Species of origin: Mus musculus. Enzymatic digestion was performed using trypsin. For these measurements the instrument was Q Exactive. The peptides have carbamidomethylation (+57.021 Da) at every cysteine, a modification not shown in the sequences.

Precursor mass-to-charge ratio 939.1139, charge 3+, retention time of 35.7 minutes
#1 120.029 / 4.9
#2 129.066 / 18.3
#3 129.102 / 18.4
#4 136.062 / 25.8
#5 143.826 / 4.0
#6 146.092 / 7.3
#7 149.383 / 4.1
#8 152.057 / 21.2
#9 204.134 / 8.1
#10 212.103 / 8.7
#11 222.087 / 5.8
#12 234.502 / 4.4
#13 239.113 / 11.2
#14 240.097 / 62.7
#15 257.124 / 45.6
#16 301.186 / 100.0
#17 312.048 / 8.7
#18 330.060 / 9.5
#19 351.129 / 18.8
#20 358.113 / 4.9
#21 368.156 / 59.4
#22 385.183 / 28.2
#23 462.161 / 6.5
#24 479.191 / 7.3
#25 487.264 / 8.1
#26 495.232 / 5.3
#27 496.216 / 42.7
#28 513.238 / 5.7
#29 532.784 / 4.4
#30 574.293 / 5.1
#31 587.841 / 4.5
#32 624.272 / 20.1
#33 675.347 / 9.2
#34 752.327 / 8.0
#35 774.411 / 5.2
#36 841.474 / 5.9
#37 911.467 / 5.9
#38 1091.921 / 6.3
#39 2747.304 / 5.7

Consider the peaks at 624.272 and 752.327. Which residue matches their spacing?
That is a gap of 128.055, so it matches glutamine (Q) (residue mass 128.059).

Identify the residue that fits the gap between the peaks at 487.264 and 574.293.
Here the gap is 87.029, a match for serine (S) with its residue mass of 87.032.

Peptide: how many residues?
23 residues in total.

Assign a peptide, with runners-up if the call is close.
{"[Gln->pyro-Glu]-QQQQQQQQQQQQQQQHVTSWPGK": 0.99}

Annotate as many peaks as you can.
129.102 y1-H2O, 204.134 y2, 212.103 a2, 222.087 b2-H2O, 240.097 b2, 257.124 QQ internal, 301.186 y3, 351.129 b3-NH3, 368.156 b3, 385.183 QQQ internal, 479.191 b4-NH3, 487.264 y4, 496.216 b4, 513.238 QQQQ internal, 574.293 y5, 624.272 b5, 675.347 y6, 752.327 b6, 774.411 y7, 911.467 y8

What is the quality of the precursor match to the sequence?
The error is +0.6 ppm relative to the theoretical m/z of 939.1133.